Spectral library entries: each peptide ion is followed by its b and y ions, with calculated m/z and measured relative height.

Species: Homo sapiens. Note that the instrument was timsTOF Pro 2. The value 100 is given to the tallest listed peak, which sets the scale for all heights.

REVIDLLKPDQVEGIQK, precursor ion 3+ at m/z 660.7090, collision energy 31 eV
productMz=275.171 abundance=55 id=y2
productMz=385.219 abundance=25 id=b3
productMz=388.255 abundance=42 id=y3
productMz=420.253 abundance=47 id=b7^2+
productMz=445.277 abundance=33 id=y4
productMz=484.300 abundance=28 id=b8^2+
productMz=507.267 abundance=81 id=y9^2+
productMz=532.827 abundance=9 id=b9^2+
productMz=571.314 abundance=45 id=y10^2+
productMz=574.320 abundance=25 id=y5
productMz=590.340 abundance=43 id=b10^2+
productMz=613.330 abundance=68 id=b5
productMz=673.388 abundance=34 id=y6
productMz=684.398 abundance=40 id=y12^2+
productMz=703.904 abundance=21 id=b12^2+
productMz=726.414 abundance=56 id=b6
productMz=741.912 abundance=43 id=y13^2+
productMz=768.425 abundance=54 id=b13^2+
productMz=796.936 abundance=50 id=b14^2+
productMz=801.446 abundance=17 id=y7
productMz=839.499 abundance=100 id=b7
productMz=853.478 abundance=43 id=b15^2+
productMz=912.509 abundance=31 id=y16^2+
productMz=916.473 abundance=22 id=y8
productMz=917.507 abundance=31 id=b16^2+
productMz=967.594 abundance=33 id=b8
productMz=1013.526 abundance=28 id=y9

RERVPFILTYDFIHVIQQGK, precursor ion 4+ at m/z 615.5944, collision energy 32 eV
productMz=405.235 abundance=57 id=y7^2+
productMz=449.767 abundance=33 id=b7^2+
productMz=460.251 abundance=100 id=y4
productMz=535.311 abundance=37 id=y9^2+
productMz=556.832 abundance=49 id=b9^2+
productMz=573.336 abundance=46 id=y5
productMz=638.364 abundance=21 id=b10^2+
productMz=672.404 abundance=39 id=y6
productMz=674.356 abundance=67 id=y11^2+
productMz=695.878 abundance=55 id=b11^2+
productMz=769.412 abundance=65 id=b12^2+
productMz=781.422 abundance=32 id=y13^2+
productMz=809.463 abundance=27 id=y7
productMz=825.954 abundance=62 id=b13^2+
productMz=898.526 abundance=30 id=b7
productMz=944.017 abundance=36 id=b15^2+

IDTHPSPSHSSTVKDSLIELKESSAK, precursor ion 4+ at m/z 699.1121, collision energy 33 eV
productMz=467.225 abundance=56 id=b4
productMz=530.246 abundance=100 id=b10^2+
productMz=559.327 abundance=95 id=y10^2+
productMz=624.286 abundance=70 id=b12^2+
productMz=649.352 abundance=71 id=y6
productMz=724.404 abundance=68 id=y13^2+
productMz=762.436 abundance=44 id=y7
productMz=835.394 abundance=55 id=b8
productMz=867.978 abundance=74 id=y16^2+
productMz=891.478 abundance=44 id=y8
productMz=1016.503 abundance=52 id=b19^2+

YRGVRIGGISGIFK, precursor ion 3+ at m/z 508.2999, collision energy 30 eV
productMz=294.181 abundance=26 id=y2
productMz=320.172 abundance=19 id=b2
productMz=407.265 abundance=12 id=y3
productMz=430.248 abundance=25 id=b8^2+
productMz=464.287 abundance=22 id=y4
productMz=486.791 abundance=19 id=b9^2+
productMz=530.307 abundance=33 id=b10^2+
productMz=551.319 abundance=10 id=y5
productMz=558.817 abundance=81 id=b11^2+
productMz=602.364 abundance=31 id=y12^2+
productMz=615.359 abundance=100 id=b12^2+
productMz=664.403 abundance=8 id=y6
productMz=688.893 abundance=21 id=b13^2+
productMz=721.424 abundance=14 id=y7
productMz=778.446 abundance=16 id=y8
productMz=891.530 abundance=12 id=y9
productMz=1116.627 abundance=2 id=b11
productMz=1229.711 abundance=14 id=b12

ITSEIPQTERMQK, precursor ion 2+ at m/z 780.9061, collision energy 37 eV
productMz=275.171 abundance=79 id=y2
productMz=406.212 abundance=66 id=y3
productMz=431.214 abundance=100 id=b4
productMz=544.298 abundance=80 id=b5
productMz=691.356 abundance=88 id=y5
productMz=769.409 abundance=49 id=b7
productMz=920.462 abundance=40 id=y7
productMz=1017.515 abundance=60 id=y8
productMz=1155.600 abundance=45 id=b10
productMz=1286.641 abundance=32 id=b11
productMz=1346.673 abundance=21 id=y11
productMz=1447.721 abundance=30 id=y12

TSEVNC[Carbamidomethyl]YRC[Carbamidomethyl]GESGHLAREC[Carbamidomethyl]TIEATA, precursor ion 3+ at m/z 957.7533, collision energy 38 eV
productMz=262.140 abundance=78 id=y3
productMz=391.182 abundance=74 id=y4
productMz=417.198 abundance=45 id=b4
productMz=504.266 abundance=69 id=y5
productMz=686.338 abundance=29 id=y12^2+
productMz=758.365 abundance=7 id=y14^2+
productMz=819.325 abundance=60 id=b14^2+
productMz=854.335 abundance=79 id=b7
productMz=875.867 abundance=88 id=b15^2+
productMz=894.387 abundance=100 id=y8
productMz=911.386 abundance=6 id=b16^2+
productMz=931.412 abundance=14 id=y17^2+
productMz=1010.436 abundance=72 id=b8
productMz=1050.488 abundance=21 id=y9
productMz=1053.958 abundance=63 id=b18^2+
productMz=1090.994 abundance=36 id=y19^2+
productMz=1121.526 abundance=58 id=y10
productMz=1133.973 abundance=14 id=b19^2+
productMz=1234.610 abundance=27 id=y11
productMz=1241.039 abundance=75 id=b21^2+
productMz=1277.565 abundance=40 id=y22^2+
productMz=1305.560 abundance=63 id=b22^2+
productMz=1341.079 abundance=66 id=b23^2+
productMz=1342.087 abundance=50 id=y23^2+
productMz=1356.531 abundance=24 id=b11
productMz=1385.603 abundance=55 id=y24^2+

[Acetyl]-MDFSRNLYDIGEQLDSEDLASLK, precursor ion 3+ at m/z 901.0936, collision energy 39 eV
productMz=347.229 abundance=76 id=y3
productMz=531.350 abundance=66 id=y5
productMz=646.377 abundance=100 id=y6
productMz=674.336 abundance=56 id=y12^2+
productMz=677.808 abundance=65 id=b11^2+
productMz=759.388 abundance=83 id=y14^2+
productMz=793.330 abundance=82 id=b6
productMz=806.359 abundance=44 id=b13^2+
productMz=816.902 abundance=81 id=y15^2+
productMz=862.452 abundance=50 id=y8
productMz=898.433 abundance=79 id=y16^2+
productMz=977.479 abundance=35 id=y9
productMz=1069.477 abundance=65 id=b8
productMz=1090.563 abundance=7 id=y10
productMz=1133.563 abundance=37 id=y20^2+
productMz=1184.504 abundance=79 id=b9
productMz=1218.621 abundance=26 id=y11
productMz=1297.588 abundance=62 id=b10
productMz=1354.610 abundance=93 id=b11
productMz=1404.685 abundance=15 id=y13
productMz=1611.711 abundance=16 id=b13